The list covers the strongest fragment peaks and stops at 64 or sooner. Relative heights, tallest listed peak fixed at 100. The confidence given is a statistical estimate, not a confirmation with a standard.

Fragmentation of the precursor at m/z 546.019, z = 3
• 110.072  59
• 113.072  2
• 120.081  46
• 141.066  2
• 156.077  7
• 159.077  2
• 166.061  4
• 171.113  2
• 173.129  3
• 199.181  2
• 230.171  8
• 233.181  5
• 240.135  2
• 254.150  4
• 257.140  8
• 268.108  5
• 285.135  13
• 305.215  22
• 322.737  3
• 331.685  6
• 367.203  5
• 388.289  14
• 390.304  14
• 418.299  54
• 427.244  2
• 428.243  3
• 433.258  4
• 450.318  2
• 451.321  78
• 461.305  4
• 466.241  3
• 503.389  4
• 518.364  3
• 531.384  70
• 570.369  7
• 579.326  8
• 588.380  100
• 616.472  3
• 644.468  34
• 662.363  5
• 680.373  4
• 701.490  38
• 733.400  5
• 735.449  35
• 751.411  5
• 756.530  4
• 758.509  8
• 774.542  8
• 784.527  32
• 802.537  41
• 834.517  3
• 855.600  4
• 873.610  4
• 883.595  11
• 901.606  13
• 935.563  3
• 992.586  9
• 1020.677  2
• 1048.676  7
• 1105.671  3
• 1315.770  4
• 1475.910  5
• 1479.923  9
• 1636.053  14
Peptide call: (tmtpro)-LLIGTVFHK(tmtpro)
ID confidence: tentative, 50%
Other candidates: (tmtpro)-ILIGTVFHK(tmtpro) - tentative, 50%
Leucine and isoleucine cannot be told apart here.
Assignments (first sequence): 451.321 -> y1, 588.380 -> y2, 735.449 -> y3, 834.517 -> y4, 935.563 -> y5, 992.586 -> y6, 1105.671 -> y7, 418.299 -> b1, 531.384 -> b2, 644.468 -> b3, 701.490 -> b4, 802.537 -> b5, 901.606 -> b6, 1048.676 -> b7, 570.369 -> y2-H2O, 784.527 -> b5-H2O, 883.595 -> b6-H2O, 390.304 -> a1, 503.389 -> a2, 616.472 -> a3, 774.542 -> a5, 873.610 -> a6, 1020.677 -> a7, 1636.053 -> precursor, 141.066 -> internal GT-H2O, 159.077 -> internal GT, 171.113 -> internal IG, 257.140 -> internal FH-CO, 285.135 -> internal FH, 110.072 -> imm. H, 120.081 -> imm. F, 305.215 -> intact tag

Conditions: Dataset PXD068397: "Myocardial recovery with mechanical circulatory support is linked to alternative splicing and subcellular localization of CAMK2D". Sampled organism(s): Homo sapiens. Proteolysis was carried out with trypsin. Recorded on Q Exactive HF-X. Note that fragments of known charge are reported as if singly charged.